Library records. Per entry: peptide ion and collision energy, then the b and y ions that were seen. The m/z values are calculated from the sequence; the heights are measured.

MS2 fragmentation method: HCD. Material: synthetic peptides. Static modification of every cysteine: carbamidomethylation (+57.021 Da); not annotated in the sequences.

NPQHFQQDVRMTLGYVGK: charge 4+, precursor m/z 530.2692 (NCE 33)
    147.113/426 <y1>
    204.134/744 <y2>
    212.103/19 <b2>
    262.147/25 <y5^2>
    303.203/331 <y3>
    466.266/193 <y4>
    523.287/457 <y5>
    562.318/999 <y10^2>
    593.638/144 <y15^3>
    619.832/314 <y11^2>
    624.289/38 <b5>
    636.372/121 <y6>
    668.676/45 <y17^3>
    683.861/382 <y12^2>
    747.890/122 <y13^2>
    821.424/193 <y14^2>
    889.954/102 <y15^2>

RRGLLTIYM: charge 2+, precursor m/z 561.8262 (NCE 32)
    150.058/342 <y1>
    298.703/105 <b5^2>
    313.122/961 <y2>
    349.227/729 <b6^2>
    405.769/999 <b7^2>
    487.301/968 <b8^2>
    810.531/554 <b7>

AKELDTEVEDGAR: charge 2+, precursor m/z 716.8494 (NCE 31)
    175.119/69 <y1>
    200.139/542 <b2>
    246.156/8 <y2>
    303.178/460 <y3>
    329.182/388 <b3>
    418.204/102 <y4>
    442.266/155 <b4>
    547.247/173 <y5>
    557.293/199 <b5>
    646.315/264 <y6>
    658.341/40 <b6>
    681.331/344 <y12^2>
    775.358/226 <y7>
    787.383/42 <b7>
    876.406/660 <y8>
    886.452/40 <b8>
    991.433/837 <y9>
    1015.494/38 <b9>
    1104.517/757 <y10>
    1130.521/92 <b10>
    1233.559/999 <y11>

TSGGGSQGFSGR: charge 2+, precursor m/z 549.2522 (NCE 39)
    175.119/119 <y1>
    189.087/197 <b2>
    232.140/127 <y2>
    319.172/270 <y3>
    466.241/175 <y4>
    523.262/999 <y5>
    651.321/303 <y6>
    738.353/249 <y7>
    795.374/312 <y8>
    852.396/358 <y9>
    909.417/987 <y10>
    996.449/210 <y11>

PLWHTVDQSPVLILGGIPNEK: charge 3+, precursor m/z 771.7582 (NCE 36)
    147.113/100 <y1>
    211.144/142 <b2>
    276.155/74 <y2>
    390.198/67 <y3>
    487.251/999 <y4>
    489.246/31 <b8^2>
    532.762/112 <b9^2>
    534.282/33 <b4>
    581.288/200 <b10^2>
    600.335/33 <y5>
    630.822/113 <b11^2>
    657.357/78 <y6>
    714.378/392 <y7>
    734.398/62 <b6>
    827.462/165 <y8>
    849.425/85 <b7>
    940.546/37 <y9>
    977.484/97 <b8>
    1064.516/282 <b9>
    1260.637/151 <b11>
    1373.721/69 <b12>

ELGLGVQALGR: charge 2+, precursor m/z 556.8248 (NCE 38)
    175.119/81 <y1>
    232.140/130 <y2>
    243.134/77 <b2>
    272.664/7 <y5^2>
    300.155/112 <b3>
    322.198/4 <y6^2>
    345.224/93 <y3>
    416.262/225 <y4>
    544.320/396 <y5>
    569.329/3 <b6>
    643.389/179 <y6>
    700.410/999 <y7>
    813.494/108 <y8>
    870.516/619 <y9>
    983.600/10 <y10>

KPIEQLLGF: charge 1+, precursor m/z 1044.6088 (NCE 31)
    339.239/353 <b3>
    596.340/312 <b5>
    709.424/720 <b6>
    822.508/999 <b7>
    879.530/300 <b8>

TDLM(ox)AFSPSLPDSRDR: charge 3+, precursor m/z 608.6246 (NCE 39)
    175.119/655 <y1>
    217.082/714 <b2>
    267.143/644 <y4^2>
    290.146/102 <y2>
    324.657/16 <y5^2>
    330.166/379 <b3>
    373.183/268 <y6^2>
    429.725/124 <y7^2>
    446.247/15 <y3>
    473.241/213 <y8^2>
    477.201/85 <b4>
    521.767/999 <y9^2>
    533.279/314 <y4>
    565.283/760 <y10^2>
    638.818/546 <y11^2>
    648.306/30 <y5>
    674.336/864 <y12^2>
    745.359/268 <y6>
    747.854/89 <y13^2>
    804.396/16 <y14^2>
    858.443/32 <y7>
    945.475/44 <y8>
    1042.528/78 <y9>
    1129.560/23 <y10>

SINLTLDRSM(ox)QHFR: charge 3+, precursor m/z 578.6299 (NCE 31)
    175.119/77 <y1>
    201.123/231 <b2>
    315.166/164 <b3>
    428.250/9 <b4>
    489.240/52 <y7^2>
    546.754/49 <y8^2>
    603.296/168 <y9^2>
    642.382/29 <b6>
    653.820/447 <y10^2>
    710.362/201 <y11^2>
    767.383/999 <y12^2>

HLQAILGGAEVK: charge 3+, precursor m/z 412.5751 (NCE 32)
    147.113/90 <y1>
    190.108/21 <b3^2>
    223.634/6 <y4^2>
    225.627/16 <b4^2>
    246.181/228 <y2>
    251.150/295 <b2>
    280.656/11 <y6^2>
    282.169/12 <b5^2>
    337.198/17 <y7^2>
    375.224/52 <y3>
    379.209/266 <b3>
    446.261/55 <y4>
    450.246/999 <b4>
    503.282/124 <y5>
    545.306/20 <b11^2>
    560.304/772 <y6>
    563.330/394 <b5>
    673.388/356 <y7>
    676.414/11 <b6>
    786.472/6 <y8>

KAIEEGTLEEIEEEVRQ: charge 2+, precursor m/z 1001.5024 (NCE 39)
    147.076/499 <y1>
    200.139/432 <b2>
    303.178/300 <y2>
    313.223/363 <b3>
    402.246/999 <y3>
    442.266/107 <b4>
    531.289/444 <y4>
    571.309/111 <b5>
    660.331/588 <y5>
    789.374/377 <y6>
    842.462/83 <b8>
    902.458/665 <y7>
    1031.500/517 <y8>
    1160.543/568 <y9>
    1273.627/297 <y10>
    1374.675/180 <y11>
    1431.696/345 <y12>
    1560.739/126 <y13>